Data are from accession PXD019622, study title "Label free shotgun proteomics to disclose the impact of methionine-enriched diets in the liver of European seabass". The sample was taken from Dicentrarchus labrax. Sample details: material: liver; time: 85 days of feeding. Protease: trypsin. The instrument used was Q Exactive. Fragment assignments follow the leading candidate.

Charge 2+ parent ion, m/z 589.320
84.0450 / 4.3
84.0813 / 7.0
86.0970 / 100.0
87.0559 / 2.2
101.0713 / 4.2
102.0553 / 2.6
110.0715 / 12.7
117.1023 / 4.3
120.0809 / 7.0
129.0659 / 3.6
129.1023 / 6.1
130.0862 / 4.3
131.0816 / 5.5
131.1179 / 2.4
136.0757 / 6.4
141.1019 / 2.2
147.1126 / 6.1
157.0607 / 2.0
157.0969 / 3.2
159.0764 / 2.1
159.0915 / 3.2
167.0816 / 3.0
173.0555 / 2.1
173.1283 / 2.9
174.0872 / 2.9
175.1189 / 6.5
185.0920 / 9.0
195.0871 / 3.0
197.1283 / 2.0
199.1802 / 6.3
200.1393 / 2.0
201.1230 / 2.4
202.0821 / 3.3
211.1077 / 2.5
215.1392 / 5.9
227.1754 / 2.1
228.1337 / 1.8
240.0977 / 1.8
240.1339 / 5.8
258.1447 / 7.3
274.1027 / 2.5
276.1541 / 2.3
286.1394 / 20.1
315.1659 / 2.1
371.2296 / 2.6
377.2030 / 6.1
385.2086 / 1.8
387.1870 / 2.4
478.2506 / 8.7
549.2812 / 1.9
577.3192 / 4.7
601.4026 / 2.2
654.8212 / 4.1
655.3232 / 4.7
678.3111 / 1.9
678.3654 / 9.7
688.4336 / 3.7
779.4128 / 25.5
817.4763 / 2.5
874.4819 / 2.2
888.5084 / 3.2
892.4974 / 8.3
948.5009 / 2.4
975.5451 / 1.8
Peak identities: 147.1126 y(1) | 276.1541 y(2) | 377.2030 y(3) | 478.2506 y(4) | 577.3192 y(5) | 678.3654 y(6) | 779.4128 y(7) | 892.4974 y(8) | 173.0555 b(2) | 286.1394 b(3) | 129.1023 y(1)-H2O | 130.0862 y(1)-NH3 | 874.4819 y(8)-H2O | 258.1447 a(3) | 173.1283 int. TV-CO | 197.1283 int. IT-H2O | 199.1802 int. II-CO | 201.1230 int. TV | 215.1392 int. IT | 227.1754 int. II | 84.0450 Imm-E-H2O | 84.0813 Imm-K-NH3 | 86.0970 Imm-L/I | 102.0553 Imm-E
Rank 1: GDIITTVTTEK
Certainty: almost certain
Other possibilities: n/a
Molecular formula: C50H88N12O20
Theoretical neutral mass: 1176.6238 Da
Intensity explained: 64%
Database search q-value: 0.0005
Source protein: FERM domain-containing protein (epb41l3b, A0A8C4IU50)
Precursor neutral mass: 1176.625 Da
Order taken from the database: G1-D2